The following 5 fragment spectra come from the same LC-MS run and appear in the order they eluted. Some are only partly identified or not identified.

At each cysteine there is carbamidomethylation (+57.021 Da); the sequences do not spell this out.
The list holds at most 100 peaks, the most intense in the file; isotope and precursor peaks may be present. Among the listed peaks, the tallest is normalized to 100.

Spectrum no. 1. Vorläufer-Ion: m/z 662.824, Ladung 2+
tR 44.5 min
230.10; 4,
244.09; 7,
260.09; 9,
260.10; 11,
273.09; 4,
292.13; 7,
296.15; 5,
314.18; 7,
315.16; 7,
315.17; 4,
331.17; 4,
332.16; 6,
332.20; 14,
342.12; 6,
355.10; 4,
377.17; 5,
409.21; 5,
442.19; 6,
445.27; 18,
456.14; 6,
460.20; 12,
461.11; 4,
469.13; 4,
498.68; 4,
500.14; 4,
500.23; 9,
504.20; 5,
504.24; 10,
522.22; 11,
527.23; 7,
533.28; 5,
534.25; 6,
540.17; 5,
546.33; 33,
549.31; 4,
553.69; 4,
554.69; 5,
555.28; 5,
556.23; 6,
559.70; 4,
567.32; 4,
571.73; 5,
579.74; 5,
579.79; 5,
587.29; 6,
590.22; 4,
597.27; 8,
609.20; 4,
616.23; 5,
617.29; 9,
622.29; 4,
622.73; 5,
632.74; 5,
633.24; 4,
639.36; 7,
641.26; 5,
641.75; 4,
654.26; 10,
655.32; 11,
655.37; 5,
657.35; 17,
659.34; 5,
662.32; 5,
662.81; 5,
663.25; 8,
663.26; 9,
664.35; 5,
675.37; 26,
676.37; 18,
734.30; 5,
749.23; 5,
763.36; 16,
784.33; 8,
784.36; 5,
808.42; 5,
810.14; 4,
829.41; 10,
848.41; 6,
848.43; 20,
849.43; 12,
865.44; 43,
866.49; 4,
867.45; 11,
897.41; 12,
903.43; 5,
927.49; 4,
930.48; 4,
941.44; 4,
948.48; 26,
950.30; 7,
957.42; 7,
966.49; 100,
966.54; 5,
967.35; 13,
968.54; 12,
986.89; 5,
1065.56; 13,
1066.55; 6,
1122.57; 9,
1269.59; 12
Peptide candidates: no reliable match

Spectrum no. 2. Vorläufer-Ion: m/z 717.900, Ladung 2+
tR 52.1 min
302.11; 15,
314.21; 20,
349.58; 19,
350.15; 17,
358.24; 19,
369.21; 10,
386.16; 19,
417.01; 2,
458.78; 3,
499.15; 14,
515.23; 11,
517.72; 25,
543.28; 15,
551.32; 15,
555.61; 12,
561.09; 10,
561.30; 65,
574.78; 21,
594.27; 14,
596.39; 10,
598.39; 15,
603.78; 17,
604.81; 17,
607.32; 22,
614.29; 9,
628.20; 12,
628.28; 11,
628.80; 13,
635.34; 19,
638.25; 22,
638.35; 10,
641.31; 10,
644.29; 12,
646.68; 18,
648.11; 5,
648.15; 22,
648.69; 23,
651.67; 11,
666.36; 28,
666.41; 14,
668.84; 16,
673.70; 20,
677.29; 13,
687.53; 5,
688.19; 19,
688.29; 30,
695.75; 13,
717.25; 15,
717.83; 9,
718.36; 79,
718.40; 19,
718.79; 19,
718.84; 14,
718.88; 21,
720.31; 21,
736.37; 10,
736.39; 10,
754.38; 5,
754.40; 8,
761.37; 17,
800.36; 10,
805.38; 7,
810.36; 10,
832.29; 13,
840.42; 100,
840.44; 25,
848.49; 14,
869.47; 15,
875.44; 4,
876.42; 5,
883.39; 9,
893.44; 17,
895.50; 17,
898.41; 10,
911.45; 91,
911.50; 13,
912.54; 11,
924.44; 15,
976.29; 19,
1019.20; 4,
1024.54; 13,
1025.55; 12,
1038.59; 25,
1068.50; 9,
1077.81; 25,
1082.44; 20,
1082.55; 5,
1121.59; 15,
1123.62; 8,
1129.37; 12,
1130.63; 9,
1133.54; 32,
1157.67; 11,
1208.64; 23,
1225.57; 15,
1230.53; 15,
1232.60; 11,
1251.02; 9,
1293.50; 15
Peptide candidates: {"LISPLASSPAEPPR": "high"}
Fragment assignments: 314.21 b3, 369.21 int(SPLA), 561.30 y11^2, 604.81 y12^2, 666.36 y6, 840.42 y8, 848.49 b9-H2O, 893.44 y9-H2O, 911.45 y9, 1024.54 y10, 1121.59 y11, 1208.64 y12

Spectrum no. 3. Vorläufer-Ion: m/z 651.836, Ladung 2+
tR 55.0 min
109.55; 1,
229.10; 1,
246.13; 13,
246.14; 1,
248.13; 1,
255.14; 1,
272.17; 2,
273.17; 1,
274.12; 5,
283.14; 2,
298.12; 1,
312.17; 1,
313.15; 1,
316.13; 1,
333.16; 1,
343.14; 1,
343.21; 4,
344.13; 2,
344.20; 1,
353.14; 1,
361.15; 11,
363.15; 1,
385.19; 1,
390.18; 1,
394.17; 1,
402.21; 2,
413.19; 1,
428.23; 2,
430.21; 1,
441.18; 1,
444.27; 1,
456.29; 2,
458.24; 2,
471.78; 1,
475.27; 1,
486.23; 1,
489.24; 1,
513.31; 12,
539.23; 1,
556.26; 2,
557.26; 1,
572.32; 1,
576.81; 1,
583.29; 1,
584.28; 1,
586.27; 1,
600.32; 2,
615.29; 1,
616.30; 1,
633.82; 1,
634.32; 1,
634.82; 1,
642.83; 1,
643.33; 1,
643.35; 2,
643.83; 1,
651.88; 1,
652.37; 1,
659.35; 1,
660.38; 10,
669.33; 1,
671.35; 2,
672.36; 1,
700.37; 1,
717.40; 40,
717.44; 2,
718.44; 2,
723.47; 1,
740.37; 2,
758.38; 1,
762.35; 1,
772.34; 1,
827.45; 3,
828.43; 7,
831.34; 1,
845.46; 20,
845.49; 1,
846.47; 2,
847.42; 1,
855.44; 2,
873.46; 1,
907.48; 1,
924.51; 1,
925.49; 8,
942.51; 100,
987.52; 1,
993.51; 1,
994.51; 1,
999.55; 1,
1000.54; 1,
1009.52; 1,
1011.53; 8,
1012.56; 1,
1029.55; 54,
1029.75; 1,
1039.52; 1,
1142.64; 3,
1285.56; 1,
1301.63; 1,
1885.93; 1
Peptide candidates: no confident match

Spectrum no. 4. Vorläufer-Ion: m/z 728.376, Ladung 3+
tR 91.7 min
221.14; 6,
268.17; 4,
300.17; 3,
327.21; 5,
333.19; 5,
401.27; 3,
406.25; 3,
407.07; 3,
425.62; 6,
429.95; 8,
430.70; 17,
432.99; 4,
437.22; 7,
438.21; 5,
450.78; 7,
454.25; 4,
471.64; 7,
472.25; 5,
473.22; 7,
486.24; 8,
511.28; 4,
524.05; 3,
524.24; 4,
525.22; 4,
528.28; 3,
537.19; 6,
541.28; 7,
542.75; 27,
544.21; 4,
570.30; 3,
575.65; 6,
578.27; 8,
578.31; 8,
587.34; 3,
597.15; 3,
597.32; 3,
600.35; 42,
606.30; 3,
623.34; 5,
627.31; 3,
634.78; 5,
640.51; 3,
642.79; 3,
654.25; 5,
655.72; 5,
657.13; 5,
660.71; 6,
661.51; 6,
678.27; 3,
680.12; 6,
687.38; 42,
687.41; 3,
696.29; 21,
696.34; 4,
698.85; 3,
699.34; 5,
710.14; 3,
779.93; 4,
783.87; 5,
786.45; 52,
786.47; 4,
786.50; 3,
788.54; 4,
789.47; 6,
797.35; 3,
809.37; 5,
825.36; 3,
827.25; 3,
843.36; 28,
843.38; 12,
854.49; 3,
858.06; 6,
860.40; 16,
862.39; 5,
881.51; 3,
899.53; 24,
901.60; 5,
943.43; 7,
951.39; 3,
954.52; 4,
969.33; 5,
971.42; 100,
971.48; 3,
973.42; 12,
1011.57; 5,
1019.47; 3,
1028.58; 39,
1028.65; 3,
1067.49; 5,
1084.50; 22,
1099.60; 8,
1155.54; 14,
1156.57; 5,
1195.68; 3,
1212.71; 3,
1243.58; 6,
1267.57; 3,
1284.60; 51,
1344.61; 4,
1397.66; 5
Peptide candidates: no reliable match

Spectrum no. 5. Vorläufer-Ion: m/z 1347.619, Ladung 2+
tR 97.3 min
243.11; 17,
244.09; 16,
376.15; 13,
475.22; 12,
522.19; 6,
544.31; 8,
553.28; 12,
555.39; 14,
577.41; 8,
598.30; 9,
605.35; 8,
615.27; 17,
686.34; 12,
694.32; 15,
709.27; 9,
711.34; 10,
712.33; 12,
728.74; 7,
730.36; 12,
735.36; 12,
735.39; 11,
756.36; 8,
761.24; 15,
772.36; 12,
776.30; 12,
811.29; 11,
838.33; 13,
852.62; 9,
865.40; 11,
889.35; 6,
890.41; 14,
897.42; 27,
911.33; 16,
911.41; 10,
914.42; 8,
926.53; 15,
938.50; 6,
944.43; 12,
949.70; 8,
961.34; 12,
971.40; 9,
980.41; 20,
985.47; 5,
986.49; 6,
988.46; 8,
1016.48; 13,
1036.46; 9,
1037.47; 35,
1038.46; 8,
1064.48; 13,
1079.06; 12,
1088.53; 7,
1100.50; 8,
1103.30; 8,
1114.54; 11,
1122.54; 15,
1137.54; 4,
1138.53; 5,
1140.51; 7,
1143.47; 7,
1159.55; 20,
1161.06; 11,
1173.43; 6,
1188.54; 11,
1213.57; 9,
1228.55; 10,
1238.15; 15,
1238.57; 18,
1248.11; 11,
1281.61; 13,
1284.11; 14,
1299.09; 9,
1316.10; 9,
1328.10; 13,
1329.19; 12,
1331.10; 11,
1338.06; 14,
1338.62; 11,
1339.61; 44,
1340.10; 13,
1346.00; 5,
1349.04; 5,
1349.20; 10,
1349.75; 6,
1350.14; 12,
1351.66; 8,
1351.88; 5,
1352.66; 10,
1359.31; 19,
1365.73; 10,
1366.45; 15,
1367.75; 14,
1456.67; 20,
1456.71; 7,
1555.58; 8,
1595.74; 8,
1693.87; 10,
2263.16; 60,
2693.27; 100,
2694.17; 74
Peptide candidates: {"LVCM[Oxidation]FPSGRSSTTGGSYRQMADGGR": "low"}
Fragment assignments: 475.22 y5, 712.33 b13-NH3^2, 772.36 y15^2, 890.41 y8, 1036.46 y9-NH3, 1064.48 b9, 1140.51 y10, 1238.57 b11, 1338.62 precursor-H2O^2, 1339.61 b12, 1456.67 y14

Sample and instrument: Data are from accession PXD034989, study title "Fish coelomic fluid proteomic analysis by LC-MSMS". Digestion of the proteins employed trypsin. The mass spectrometer used for acquisition was timsTOF Pro.